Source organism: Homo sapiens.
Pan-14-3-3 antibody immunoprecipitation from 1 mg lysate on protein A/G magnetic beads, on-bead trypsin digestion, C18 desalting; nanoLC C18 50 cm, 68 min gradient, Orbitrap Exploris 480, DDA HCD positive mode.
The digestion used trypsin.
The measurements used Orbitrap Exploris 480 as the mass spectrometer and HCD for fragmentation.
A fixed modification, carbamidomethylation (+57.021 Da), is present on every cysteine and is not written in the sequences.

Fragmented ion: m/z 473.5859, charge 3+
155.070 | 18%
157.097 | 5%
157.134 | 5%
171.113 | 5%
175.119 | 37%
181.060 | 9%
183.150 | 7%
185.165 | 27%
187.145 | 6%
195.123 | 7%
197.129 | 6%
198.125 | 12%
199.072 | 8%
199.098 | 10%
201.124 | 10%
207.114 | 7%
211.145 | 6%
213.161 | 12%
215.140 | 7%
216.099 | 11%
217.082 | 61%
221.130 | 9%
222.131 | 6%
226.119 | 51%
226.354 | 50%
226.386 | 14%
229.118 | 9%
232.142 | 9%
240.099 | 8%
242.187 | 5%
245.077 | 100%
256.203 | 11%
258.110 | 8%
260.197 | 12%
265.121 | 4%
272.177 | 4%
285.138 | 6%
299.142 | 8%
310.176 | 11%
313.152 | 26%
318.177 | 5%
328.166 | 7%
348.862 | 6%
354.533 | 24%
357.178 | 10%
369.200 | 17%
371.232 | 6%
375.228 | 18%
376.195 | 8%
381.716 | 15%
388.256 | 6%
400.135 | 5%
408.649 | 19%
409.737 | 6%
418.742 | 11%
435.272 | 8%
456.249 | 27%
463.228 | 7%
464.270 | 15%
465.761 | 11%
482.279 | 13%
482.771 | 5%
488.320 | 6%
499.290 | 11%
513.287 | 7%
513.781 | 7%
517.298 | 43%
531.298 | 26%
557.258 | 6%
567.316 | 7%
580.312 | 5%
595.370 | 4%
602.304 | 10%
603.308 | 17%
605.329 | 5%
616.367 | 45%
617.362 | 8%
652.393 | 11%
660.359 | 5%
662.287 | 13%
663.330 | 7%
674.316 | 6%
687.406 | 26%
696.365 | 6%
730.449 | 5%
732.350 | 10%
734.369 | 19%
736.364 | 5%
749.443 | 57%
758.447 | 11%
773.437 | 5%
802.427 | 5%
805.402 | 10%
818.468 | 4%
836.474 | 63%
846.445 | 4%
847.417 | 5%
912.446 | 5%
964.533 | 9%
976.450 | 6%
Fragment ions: 175.119 [y1] | 217.082 [a2] | 232.142 [y2] | 245.077 [b2] | 313.152 [internal PQS] | 354.533 [y10³⁺] | 369.200 [y3] | 375.228 [y7²⁺] | 409.737 [y8-H2O²⁺] | 418.742 [y8²⁺] | 482.771 [y9²⁺] | 531.298 [y10²⁺] | 580.312 [internal PQSPGL] | 595.370 [y5] | 652.393 [y6] | 749.443 [y7] | 818.468 [y8-H2O] | 836.474 [y8] | 964.533 [y9]
Peptide: DELPQSPGLIHGR
ID confidence: 0.99
Modifications: none
Elemental formula: C61H99N19O20
Share of listed intensity explained: 36%
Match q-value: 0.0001
From protein: Synaptotagmin-like protein 2 (SYTL2, Q9HCH5)
Residues: 339-351
Species: Homo sapiens
Precursor neutral mass: 1417.736 Da
Probable second peptide in the scan: LKEYEAAVEQLK (3+), giving 242.187 [b2] | 260.197 [y2] | 371.232 [b3] | 388.256 [y3] | 517.298 [y4] | 616.367 [y5] | 687.406 [y6] | 734.369 [b6] | 758.447 [y7]